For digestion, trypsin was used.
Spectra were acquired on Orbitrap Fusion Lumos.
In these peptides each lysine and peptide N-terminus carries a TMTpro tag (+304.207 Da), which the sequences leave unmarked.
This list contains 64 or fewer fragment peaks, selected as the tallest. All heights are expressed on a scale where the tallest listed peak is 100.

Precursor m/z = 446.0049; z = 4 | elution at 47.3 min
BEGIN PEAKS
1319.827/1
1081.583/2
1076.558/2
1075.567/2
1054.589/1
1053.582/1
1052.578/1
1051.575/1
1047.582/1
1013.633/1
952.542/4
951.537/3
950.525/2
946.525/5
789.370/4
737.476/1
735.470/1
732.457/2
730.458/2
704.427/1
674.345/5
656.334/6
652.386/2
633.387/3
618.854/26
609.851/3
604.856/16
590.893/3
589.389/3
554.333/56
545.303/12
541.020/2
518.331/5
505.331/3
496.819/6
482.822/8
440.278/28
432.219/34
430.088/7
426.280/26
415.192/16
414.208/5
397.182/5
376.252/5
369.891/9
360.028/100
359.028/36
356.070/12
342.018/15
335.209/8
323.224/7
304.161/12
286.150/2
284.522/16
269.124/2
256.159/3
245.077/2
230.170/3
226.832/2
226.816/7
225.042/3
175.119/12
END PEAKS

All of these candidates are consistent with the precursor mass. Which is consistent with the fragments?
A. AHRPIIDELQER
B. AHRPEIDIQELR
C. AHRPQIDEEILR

AHRPIIDELQER, candidate A. Matched b and y ions per candidate: 14 for A, 6 for B and 4 for C.

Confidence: firm, 99%
Peak annotations:
175.119 y1
304.161 y2
432.219 y3
545.303 y4
674.345 y5
789.370 y6
376.252 b1
335.209 b3++
256.159 b4+++
440.278 b5++
496.819 b6++
554.333 b7++
369.891 b7+++
618.854 b8++
286.150 y2-H2O
414.208 y3-H2O
415.192 y3-NH3
656.334 y5-H2O
652.386 b3-NH3
609.851 b8-H2O++
245.077 internal DE